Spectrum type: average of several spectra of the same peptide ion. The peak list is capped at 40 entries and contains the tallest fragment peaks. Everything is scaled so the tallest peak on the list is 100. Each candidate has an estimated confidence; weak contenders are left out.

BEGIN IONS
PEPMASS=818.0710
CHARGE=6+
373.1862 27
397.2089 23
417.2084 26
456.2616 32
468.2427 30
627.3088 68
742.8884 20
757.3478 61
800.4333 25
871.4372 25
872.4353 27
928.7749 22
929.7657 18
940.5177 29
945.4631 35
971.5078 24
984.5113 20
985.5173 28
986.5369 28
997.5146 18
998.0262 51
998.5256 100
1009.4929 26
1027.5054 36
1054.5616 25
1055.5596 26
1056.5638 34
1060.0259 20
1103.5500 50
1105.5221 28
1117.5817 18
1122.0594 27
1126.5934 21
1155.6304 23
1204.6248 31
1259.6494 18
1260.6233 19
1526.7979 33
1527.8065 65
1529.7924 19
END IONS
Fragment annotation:
y8: 940.5177
y18^2: 1122.0594
y22^3: 928.7749
b14^2: 742.8884
b12: 1259.6494
Call: QYTTLEKPVAGAPQVLEFFSFFC[Carbamidomethyl]PHC[Carbamidomethyl]YQFEEVLHISDNVKK
Assignment confidence: 60%
Alternatives: something unlisted, 40%

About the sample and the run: This sample is of Escherichia coli origin. The spectra were recorded with HCD fragmentation.